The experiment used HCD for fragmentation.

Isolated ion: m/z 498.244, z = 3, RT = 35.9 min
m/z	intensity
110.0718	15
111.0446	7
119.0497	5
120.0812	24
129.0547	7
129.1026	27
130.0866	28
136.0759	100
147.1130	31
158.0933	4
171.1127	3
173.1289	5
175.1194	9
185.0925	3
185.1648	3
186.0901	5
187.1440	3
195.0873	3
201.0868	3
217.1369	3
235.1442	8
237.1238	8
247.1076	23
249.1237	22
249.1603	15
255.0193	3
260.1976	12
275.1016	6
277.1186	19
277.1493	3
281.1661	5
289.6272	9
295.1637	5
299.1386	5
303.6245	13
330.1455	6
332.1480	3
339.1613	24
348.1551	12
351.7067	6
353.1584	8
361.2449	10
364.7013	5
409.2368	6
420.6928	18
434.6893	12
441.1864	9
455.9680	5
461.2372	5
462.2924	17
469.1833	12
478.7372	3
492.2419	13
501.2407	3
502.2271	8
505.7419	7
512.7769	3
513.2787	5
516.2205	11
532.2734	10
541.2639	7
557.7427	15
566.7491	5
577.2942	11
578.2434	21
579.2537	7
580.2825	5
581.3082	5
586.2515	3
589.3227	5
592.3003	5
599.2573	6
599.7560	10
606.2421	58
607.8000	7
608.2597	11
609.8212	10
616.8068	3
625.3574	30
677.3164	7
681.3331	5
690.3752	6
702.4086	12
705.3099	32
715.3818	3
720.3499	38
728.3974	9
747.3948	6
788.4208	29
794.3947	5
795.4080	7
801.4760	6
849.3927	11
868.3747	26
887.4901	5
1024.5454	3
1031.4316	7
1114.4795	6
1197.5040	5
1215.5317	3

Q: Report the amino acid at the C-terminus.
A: Lysine [K].

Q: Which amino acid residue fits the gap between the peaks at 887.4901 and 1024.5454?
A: They sit 137.0553 apart, and that matches histidine (H) (residue mass 137.0589).

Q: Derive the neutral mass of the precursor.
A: 1491.710 Da, calculated as (m/z − 1.00728) × 3.

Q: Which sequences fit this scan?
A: [-17.0265]-QYGHHVYYTTIK (prob. 99%)

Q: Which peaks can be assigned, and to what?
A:
- Imm-H, 110.0718
- y1-H2O, 129.1026
- y1-NH3, 130.0866
- Imm-Y, 136.0759
- y1, 147.1130
- internal GH, 195.0873
- a2, 247.1076
- y2, 260.1976
- b2, 275.1016
- b5++, 303.6245
- internal GHH, 332.1480
- b6++, 353.1584
- y3, 361.2449
- b7++, 434.6893
- a4, 441.1864
- y11+++, 461.2372
- y4, 462.2924
- b4, 469.1833
- p-H2O+++, 492.2419
- y8++, 512.7769
- b8++, 516.2205
- b9-H2O++, 557.7427
- b9++, 566.7491
- a5, 578.2434
- y9++, 581.3082
- b5, 606.2421
- b10-H2O++, 608.2597
- y10++, 609.8212
- y5, 625.3574
- a6, 677.3164
- b6, 705.3099
- y6, 788.4208
- b7, 868.3747
- y7, 887.4901
- y8, 1024.5454
- b8, 1031.4316
- b9-H2O, 1114.4795
- b10-H2O, 1215.5317